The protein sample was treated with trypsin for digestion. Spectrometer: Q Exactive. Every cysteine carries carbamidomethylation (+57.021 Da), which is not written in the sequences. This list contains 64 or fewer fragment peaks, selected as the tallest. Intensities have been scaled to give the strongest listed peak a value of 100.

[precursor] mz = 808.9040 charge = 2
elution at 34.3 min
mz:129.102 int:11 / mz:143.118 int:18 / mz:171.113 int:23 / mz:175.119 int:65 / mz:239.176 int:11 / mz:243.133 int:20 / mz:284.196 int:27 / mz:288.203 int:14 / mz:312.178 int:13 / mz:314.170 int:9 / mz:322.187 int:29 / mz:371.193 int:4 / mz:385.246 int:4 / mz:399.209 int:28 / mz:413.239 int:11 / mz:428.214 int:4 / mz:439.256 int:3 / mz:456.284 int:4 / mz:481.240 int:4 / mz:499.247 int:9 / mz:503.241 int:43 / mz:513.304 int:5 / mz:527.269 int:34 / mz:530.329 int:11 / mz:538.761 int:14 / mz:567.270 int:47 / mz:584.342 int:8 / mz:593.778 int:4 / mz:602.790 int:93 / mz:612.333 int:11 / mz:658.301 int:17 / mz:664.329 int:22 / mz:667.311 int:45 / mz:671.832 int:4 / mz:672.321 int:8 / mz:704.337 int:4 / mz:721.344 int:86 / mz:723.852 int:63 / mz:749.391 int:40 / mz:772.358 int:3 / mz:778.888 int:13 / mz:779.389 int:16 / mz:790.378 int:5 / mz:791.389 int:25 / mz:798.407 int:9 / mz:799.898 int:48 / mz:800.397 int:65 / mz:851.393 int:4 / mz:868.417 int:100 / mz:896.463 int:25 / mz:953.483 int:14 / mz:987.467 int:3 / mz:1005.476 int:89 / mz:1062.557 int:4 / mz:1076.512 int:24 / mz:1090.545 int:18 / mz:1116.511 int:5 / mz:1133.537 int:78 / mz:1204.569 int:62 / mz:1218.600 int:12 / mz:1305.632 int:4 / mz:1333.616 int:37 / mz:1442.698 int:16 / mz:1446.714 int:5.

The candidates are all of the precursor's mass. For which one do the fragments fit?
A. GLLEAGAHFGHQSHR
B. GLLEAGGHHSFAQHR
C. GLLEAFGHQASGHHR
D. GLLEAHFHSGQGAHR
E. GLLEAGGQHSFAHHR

GLLEAGAHFGHQSHR (A).

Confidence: high, 99%
Fragment matches:
175.119	y1
312.178	y2
399.209	y3
527.269	y4
664.329	y5
721.344	y6
868.417	y7
1005.476	y8
503.241	y8++
1076.512	y9
538.761	y9++
1133.537	y10
567.270	y10++
1204.569	y11
602.790	y11++
1333.616	y12
667.311	y12++
723.852	y13++
171.113	b2
284.196	b3
413.239	b4
612.333	b7
749.391	b8
896.463	b9
953.483	b10
1090.545	b11
1218.600	b12
1305.632	b13
1442.698	b14
851.393	y7-NH3
987.467	y8-H2O
1116.511	y10-NH3
593.778	y11-H2O++
658.301	y12-H2O++
143.118	a2
385.246	a4
584.342	a7
799.898	prec-H2O++
800.397	prec-NH3++
243.133	int LE
314.170	int LEA
371.193	int LEAG